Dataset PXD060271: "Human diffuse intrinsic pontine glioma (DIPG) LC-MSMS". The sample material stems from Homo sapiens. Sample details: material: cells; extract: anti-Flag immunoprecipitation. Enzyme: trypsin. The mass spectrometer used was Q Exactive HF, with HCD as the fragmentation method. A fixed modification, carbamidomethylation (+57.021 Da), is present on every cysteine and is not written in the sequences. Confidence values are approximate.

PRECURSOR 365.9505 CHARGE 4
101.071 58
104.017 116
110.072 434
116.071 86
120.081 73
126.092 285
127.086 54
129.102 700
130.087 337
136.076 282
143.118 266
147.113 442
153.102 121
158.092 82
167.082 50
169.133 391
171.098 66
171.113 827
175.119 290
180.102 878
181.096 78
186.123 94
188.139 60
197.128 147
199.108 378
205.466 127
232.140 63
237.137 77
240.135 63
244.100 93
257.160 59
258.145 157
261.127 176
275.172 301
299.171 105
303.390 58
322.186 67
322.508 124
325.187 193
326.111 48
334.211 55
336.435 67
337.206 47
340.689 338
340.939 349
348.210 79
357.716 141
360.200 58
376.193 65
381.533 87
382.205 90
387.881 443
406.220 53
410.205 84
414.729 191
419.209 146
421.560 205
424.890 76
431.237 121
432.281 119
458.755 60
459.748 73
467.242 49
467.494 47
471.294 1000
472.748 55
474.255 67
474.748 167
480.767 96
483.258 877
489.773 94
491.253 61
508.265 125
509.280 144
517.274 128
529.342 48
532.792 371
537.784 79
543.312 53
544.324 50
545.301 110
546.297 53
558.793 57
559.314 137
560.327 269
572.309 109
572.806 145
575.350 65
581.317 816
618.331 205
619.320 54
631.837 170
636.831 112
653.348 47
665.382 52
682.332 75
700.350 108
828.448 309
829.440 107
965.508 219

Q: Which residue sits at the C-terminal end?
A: Lysine (K).

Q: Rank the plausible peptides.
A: TPTPVHYRPHGAK
Probability correct: 0.99
Close rivals: none found

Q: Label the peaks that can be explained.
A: 147.113 y1; 275.172 y3; 509.280 y5; 665.382 y6; 828.448 y7; 414.729 y7^2; 965.508 y8; 483.258 y8^2; 322.508 y8^3; 532.792 y9^2; 581.317 y10^2; 387.881 y10^3; 631.837 y11^2; 421.560 y11^3; 340.689 y12^4; 199.108 b2; 129.102 y1-H2O; 130.087 y1-NH3; 257.160 y3-H2O; 258.145 y3-NH3; 474.748 y8-NH3^2; 572.806 y10-NH3^2; 181.096 b2-H2O; 171.113 a2; 169.133 int(PV-CO); 197.128 int(PV); 653.348 int(PVHYR); 110.072 imm. H; 136.076 imm. Y; 340.939 y12^4 isotope